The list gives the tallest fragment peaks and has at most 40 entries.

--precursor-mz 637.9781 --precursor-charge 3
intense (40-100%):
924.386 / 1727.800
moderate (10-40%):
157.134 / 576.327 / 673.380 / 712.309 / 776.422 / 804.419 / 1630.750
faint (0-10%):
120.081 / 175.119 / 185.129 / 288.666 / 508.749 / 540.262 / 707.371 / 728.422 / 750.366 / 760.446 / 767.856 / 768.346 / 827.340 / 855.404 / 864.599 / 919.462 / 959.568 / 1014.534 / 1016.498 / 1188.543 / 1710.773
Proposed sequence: ALPPRPQPMPN(+0.98)GDMFSR, 0.99
Modifications: deamidation on N11
Molecular formula: C83H130N24O24S2
Theoretical neutral mass: 1910.9131 Da
Bonds covered: 8 of 16
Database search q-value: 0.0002
From protein: RNA-binding protein 4.1-like isoform X1 (LOC113504925, A0A7E5WR67)
Residues: 236-252
Peak annotations: 175.12 is y1; 540.26 is y4; 712.31 is y6; 827.34 is y7; 924.39 is y8; 1630.75 is y14; 1727.80 is y15; 185.13 is b2; 760.45 is b7; 1710.77 is y15-17; 855.40 is y15-18^2; 157.13 is a2; 576.33 is PPRPQ internal; 673.38 is PPRPQP internal; 707.37 is PRPQPM internal; 120.08 is immonium F

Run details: The study covers Spodoptera frugiperda and Trichoplusia ni. Sample details: strain: High Five; material: cells; extract: tryptic peptides, high pH reversed-phase prefractionated; method: MaxQuant Andromeda peak list, HCD FTMS. Proteolysis: trypsin. Note that fragments of known charge are reported as if singly charged.